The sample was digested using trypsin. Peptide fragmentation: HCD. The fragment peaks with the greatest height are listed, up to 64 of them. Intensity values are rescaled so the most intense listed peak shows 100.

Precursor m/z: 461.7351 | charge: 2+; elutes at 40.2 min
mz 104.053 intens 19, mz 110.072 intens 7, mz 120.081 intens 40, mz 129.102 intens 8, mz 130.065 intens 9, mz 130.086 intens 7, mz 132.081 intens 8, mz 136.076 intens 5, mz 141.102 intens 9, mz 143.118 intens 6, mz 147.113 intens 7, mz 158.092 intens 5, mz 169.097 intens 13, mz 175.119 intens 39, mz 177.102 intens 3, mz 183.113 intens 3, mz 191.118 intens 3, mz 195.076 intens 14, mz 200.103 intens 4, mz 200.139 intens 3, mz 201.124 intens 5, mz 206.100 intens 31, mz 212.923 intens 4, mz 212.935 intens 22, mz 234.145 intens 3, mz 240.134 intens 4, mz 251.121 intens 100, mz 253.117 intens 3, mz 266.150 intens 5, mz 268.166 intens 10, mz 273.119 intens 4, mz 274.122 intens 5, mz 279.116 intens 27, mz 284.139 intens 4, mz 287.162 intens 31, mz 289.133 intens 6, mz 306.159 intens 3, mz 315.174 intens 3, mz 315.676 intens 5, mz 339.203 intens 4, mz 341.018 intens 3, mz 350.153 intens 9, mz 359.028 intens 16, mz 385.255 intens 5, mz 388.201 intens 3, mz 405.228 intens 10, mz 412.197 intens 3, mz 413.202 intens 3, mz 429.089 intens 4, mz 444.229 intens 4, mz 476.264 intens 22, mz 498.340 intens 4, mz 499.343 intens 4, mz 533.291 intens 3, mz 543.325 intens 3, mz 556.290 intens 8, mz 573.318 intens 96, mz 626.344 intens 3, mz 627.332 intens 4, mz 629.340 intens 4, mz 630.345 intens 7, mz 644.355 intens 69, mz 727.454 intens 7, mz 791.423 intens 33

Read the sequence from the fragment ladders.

With a charge of 2+, the precursor at m/z 461.7351 amounts to 921.456 Da as a neutral molecule.

The y series is read from the C-terminus and starts from water plus a proton (19.018):
y1 175.119: +156.101 = R
y2 306.159: +131.040 = M
y3 405.228: +99.069 = V
y4 476.264: +71.036 = A
y5 573.318: +97.054 = P
y6 644.355: +71.037 = A
y7 791.423: +147.068 = F
MH+ exceeds the last y ion by 131.04, corresponding to M

b series, reading in from the N-terminus, initial value a proton (1.007):
b2 279.116: +278.109 = a gap that may be D + Y, or F + M (this step gives no order)
b3 350.153: +71.037 = A

The peptide that matches is MFAPAVMR, with a calculated mass of 921.456 Da.

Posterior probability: 99%
Peaks accounted for: M immonium (104.053); F immonium (120.081); int AP-CO (141.102); y1-NH3 (158.092); int AP (169.097); y1 (175.119); int APA (240.134); a2 (251.121); int PAV (268.166); b2 (279.116); y5^2 (287.162); y2-NH3 (289.133); y2 (306.159); int APAV (339.203); b3 (350.153); y3-NH3 (388.201); y3 (405.228); y4 (476.264); y5-NH3 (556.290); y5 (573.318); y6-NH3 (627.332); y6 (644.355); y7 (791.423)